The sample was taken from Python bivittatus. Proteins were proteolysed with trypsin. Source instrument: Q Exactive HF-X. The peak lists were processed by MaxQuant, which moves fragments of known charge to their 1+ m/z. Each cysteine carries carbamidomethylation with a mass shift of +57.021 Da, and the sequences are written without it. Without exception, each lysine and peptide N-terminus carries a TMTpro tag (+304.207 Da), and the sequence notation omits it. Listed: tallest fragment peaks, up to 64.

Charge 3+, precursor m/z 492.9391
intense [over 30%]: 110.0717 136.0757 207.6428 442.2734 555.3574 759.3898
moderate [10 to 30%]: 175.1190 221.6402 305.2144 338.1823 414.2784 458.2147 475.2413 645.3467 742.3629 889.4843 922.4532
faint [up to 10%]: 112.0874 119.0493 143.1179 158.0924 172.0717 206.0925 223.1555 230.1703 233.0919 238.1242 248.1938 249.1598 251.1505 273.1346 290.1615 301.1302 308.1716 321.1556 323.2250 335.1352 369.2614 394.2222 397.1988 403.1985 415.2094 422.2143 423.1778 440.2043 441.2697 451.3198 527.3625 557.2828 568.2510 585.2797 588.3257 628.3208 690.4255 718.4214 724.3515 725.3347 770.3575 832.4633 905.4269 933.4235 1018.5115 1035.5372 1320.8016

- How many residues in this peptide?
  It has 9 residues.

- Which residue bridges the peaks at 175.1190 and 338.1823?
  The residue mass of tyrosine (Y) is 163.0633, which matches the gap of 163.0633.

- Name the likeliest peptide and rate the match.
  HLYNGIHYR
Conf.: secure
Alternative assignments: none close

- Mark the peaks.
  110.0717 = Imm-H | 112.0874 = Imm-R-NH3 | 136.0757 = Imm-Y | 158.0924 = y1-NH3 | 172.0717 = NG internal | 175.1190 = y1 | 221.6402 = b1++ | 223.1555 = IH-CO internal | 238.1242 = y3++ | 251.1505 = IH internal | 273.1346 = HY-CO internal | 301.1302 = HY internal | 305.2144 = intact tag | 308.1716 = GIH internal | 321.1556 = y2-NH3 | 335.1352 = YNG internal | 338.1823 = y2 | 414.2784 = a1 | 422.2143 = NGIH internal | 442.2734 = b1 | 458.2147 = y3-NH3 | 475.2413 = y3 | 527.3625 = a2 | 555.3574 = b2 | 588.3257 = y4 | 628.3208 = y5-NH3 | 645.3467 = y5 | 690.4255 = a3 | 718.4214 = b3 | 742.3629 = y6-NH3 | 759.3898 = y6 | 832.4633 = b4 | 889.4843 = b5 | 905.4269 = y7-NH3 | 922.4532 = y7 | 1018.5115 = y8-NH3 | 1035.5372 = y8

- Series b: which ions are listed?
  b1, b2, b3, b4 and b5.

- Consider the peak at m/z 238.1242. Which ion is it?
  The peak at m/z 238.1242 is the ion y3++, which here means the last 3 residues (HYR), charge 2+.

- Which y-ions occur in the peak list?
  y1, y2, y3, y4, y5, y6, y7 and y8.

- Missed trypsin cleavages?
  The peptide contains none.